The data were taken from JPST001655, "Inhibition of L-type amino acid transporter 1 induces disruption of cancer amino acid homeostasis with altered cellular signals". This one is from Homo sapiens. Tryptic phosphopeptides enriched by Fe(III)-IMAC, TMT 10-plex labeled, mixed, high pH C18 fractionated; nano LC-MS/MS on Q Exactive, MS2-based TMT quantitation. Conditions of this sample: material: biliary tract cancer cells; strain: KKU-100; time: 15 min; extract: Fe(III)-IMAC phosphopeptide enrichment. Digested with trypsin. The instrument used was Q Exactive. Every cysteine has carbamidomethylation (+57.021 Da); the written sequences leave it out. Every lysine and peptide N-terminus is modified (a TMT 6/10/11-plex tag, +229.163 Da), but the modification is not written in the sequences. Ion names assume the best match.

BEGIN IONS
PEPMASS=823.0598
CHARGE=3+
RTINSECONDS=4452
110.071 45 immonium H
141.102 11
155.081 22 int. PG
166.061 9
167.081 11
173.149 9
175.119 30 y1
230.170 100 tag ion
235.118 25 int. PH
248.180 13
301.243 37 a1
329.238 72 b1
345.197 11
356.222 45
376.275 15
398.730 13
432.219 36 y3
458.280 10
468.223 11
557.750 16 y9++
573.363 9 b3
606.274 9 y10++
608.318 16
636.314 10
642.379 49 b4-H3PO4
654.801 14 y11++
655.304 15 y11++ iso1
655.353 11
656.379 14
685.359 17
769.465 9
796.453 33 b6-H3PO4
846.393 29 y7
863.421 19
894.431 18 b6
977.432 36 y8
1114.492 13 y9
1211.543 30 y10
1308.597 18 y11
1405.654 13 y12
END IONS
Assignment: VPFS[+79.9663]PGPAPPPHMGELDQER [99%]
Modified residues: phosphorylation on S4
Error: -1.2 ppm
Backbone bonds with an ion: 11 of 19
Source protein: GRB10-interacting GYF protein 2 (GIGYF2, Q6Y7W6)
Precursor neutral mass: 2466.158 Da
Order not fixed by the main ion series: P2-F3, S4-G6, P7-A8, G14-D17, Q18-E19